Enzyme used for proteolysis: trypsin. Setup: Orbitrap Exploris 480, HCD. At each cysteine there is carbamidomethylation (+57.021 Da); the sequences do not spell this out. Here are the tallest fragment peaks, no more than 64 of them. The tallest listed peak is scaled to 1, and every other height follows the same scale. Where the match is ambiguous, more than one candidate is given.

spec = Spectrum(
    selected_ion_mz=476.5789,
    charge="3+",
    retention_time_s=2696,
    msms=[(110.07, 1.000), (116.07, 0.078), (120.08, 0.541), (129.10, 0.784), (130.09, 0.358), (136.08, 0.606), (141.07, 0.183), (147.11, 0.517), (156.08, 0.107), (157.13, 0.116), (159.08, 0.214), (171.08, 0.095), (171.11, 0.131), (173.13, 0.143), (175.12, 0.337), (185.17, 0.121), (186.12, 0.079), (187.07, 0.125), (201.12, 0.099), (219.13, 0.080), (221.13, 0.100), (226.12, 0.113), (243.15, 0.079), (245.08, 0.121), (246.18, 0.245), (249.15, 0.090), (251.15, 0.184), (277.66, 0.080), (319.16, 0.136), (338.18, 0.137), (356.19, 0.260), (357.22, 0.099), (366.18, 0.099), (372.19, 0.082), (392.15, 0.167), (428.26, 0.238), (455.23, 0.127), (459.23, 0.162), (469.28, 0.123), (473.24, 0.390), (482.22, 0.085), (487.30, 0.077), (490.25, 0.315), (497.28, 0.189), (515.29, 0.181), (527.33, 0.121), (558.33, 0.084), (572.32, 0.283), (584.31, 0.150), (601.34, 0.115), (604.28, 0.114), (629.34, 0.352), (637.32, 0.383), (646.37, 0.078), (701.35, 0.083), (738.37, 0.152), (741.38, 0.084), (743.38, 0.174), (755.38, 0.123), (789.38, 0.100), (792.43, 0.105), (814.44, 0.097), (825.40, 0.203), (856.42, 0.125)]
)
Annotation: 219.13 -> y2 | 356.19 -> y3 | 469.28 -> y4 | 584.31 -> y5 | 856.42 -> y8 | 186.12 -> b3++ | 428.26 -> b4 | 515.29 -> b5 | 572.32 -> b6 | 629.34 -> b7 | 743.38 -> b8 | 201.12 -> y2-H2O | 338.18 -> y3-H2O | 497.28 -> b5-H2O | 249.15 -> b5-H2O++ | 277.66 -> b6-H2O++ | 487.30 -> a5 | 601.34 -> a7 | 366.18 -> DIH internal | 110.07 -> H immonium
Best match: RLTGSGGNTDIHSL
P(correct): 0.99
Mods: none; Chemical formula: C58H98N20O22; Calculated mass: 1426.7165 Da; Precursor error: -1.1 ppm; Residues the ladder does not order: R1-T3, S13-L14